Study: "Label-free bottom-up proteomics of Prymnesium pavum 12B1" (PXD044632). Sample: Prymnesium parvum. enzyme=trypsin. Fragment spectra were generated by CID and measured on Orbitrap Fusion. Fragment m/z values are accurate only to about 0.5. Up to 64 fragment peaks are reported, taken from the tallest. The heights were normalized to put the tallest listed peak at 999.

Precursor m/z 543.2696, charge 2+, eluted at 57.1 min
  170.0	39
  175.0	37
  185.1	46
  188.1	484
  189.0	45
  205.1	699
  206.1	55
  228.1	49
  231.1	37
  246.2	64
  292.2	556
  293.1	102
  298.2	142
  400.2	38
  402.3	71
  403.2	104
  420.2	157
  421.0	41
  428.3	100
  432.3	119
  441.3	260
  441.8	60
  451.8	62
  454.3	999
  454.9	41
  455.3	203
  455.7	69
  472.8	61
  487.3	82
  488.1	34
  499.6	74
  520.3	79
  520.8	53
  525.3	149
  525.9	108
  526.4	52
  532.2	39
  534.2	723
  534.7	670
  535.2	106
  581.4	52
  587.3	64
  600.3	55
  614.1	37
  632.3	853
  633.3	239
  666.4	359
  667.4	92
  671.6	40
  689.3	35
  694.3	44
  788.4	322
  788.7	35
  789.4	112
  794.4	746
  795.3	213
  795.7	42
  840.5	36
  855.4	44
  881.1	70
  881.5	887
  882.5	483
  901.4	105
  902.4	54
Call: SPIRPDQSW
How sure: 0.99
Other candidates: none close
Modifications: none
Elemental formula: C48H72N14O15
Theoretical neutral mass: 1084.5302 Da
Cleavages seen: 7 of 8
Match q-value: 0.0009
Protein: Uncharacterized protein (AB1Y20_022078, A0AB34JF42)
Location: 89-97
Measured neutral mass: 1084.525 Da
Order not shown by the fragments: S1-P2
Annotation: b4 at 454.3; b8 at 881.5; y5 at 632.3; b7 at 794.4; parent-H2O++ at 534.2; y1 at 205.1; y2 at 292.2; b8 isotope at 882.5; b6 at 666.4; y6 at 788.4; b8++ at 441.3; y5 isotope at 633.3; b7 isotope at 795.3; y3 at 420.2; b3 at 298.2; y4 at 535.2; y7 at 901.4; y3-NH3 at 403.2; b6 isotope at 667.4; y7 isotope at 902.4; b2 at 185.1; y3 isotope at 421.0